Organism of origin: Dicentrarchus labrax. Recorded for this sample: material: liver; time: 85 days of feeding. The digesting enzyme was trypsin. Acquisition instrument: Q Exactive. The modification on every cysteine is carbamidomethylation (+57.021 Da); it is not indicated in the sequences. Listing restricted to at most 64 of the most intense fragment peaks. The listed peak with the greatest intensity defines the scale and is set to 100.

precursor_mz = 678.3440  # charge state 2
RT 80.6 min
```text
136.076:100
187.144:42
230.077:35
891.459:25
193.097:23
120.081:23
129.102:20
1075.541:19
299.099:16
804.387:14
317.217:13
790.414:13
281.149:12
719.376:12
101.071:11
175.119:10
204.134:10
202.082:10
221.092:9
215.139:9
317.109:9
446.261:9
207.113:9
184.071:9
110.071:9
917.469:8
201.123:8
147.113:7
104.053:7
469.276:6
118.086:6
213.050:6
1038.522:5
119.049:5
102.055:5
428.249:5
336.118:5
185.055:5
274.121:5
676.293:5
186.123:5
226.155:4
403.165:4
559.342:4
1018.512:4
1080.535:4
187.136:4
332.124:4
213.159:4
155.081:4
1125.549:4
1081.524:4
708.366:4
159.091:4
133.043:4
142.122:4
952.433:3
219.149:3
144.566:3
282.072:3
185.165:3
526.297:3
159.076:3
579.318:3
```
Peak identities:
  118.086 y1
  281.149 y2
  226.155 b2
  469.276 b5
  526.297 b6
  804.387 b8
  917.469 b9
  1018.512 b10
  1075.541 b11
  336.118 int(GYD)
  136.076 imm Y
Sequence: KPTAAGYDITGYV
Reliability: 99%
Molecular formula: C62H94N14O20
Error: -2.5 ppm
Share of listed intensity explained: 28%
Bonds covered: 8 of 12
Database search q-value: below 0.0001
Organism: Dicentrarchus labrax
Measured neutral mass: 1354.673 Da
Stretches of unproven order: K1-P2, T3-A5, Y7-D8
Probable co-eluting peptide: NDSFTACIELGK, 2+, precursor 677.82. Ions: y1 147.113, y2 204.134, b2 230.077, b3 317.109, y3 317.217, y4 446.261, y5 559.342, y6 719.376, y7 790.414, y8 891.459, y9 1038.522